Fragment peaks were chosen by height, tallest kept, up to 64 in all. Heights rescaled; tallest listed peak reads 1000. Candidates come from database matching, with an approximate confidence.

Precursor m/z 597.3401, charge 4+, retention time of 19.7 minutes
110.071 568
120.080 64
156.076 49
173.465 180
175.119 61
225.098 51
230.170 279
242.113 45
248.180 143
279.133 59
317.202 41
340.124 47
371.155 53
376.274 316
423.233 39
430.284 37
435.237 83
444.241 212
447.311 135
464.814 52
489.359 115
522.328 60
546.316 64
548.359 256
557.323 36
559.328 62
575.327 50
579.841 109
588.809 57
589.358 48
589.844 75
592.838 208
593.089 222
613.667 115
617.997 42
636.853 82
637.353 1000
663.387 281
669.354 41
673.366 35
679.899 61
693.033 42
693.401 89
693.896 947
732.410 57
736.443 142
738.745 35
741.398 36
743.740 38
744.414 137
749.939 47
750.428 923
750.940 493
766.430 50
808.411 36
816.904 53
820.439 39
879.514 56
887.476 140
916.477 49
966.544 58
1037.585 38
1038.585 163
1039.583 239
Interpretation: [TMT6plex]-ILK[TMT6plex]DDDDLIHSDTAK[TMT6plex]
Probability correct: 0.99
Theoretical neutral mass: 2385.3360 Da | Error: -2.0 ppm | Intensity explained: 56% | Measured neutral mass: 2385.331 Da
Fragment annotation:
mz,ion
376.274,y1
447.311,y2
548.359,y3
663.387,y4
887.476,y6
444.241,y6++
557.323,y8++
464.814,b4++
522.328,b5++
579.841,b6++
637.353,b7++
693.896,b8++
546.316,b10+++
575.327,b11+++
613.667,b12+++
430.284,y2-NH3
732.410,y5-H2O
435.237,y6-H2O++
592.838,p-H2O++++
593.089,p-NH3++++
225.098,int HS
340.124,int HSD
110.071,immonium H
230.170,intact tag

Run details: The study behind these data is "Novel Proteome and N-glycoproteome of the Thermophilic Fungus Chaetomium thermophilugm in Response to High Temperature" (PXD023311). Material from Thermochaetoides thermophila was analysed. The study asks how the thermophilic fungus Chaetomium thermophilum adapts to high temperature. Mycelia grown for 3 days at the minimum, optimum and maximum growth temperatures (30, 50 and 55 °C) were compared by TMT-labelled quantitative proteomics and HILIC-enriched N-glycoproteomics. The digest was prepared with trypsin. Fragment spectra were generated by HCD and measured on Q Exactive Plus.